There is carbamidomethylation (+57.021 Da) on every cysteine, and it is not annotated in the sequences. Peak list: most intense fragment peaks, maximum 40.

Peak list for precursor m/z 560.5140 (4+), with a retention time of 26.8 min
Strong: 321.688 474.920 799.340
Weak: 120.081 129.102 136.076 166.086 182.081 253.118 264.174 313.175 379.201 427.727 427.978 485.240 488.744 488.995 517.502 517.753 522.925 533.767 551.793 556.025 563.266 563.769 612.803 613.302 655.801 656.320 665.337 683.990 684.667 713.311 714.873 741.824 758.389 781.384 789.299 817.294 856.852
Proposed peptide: GDDEDREPSLRPDDDRVPR (90%)
Modifications: none | Monoisotopic mass: 2238.0261 Da | Precursor mass error: +0.3 ppm | Bonds covered: 7 of 18 | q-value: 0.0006
Fragment matches: y4++ = 264.174; y5-NH3++ = 313.175; y5++ = 321.688; y6++ = 379.201; y12+++ = 474.920; y8++ = 485.240; y16++++ = 488.744; y16++++ isotope = 488.995; y17++++ = 517.502; y17++++ isotope = 517.753; b13++ = 741.824; a7 = 789.299; b14++ = 799.340; b7 = 817.294; b15++ = 856.852

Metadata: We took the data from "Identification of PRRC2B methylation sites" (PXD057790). Sample source (organism): Homo sapiens. Sample details: strain: HEK 293T; extract: chymotrypsin digest. Cleaved with chymotrypsin. Peptides were fragmented with HCD and the spectra were recorded on Q Exactive.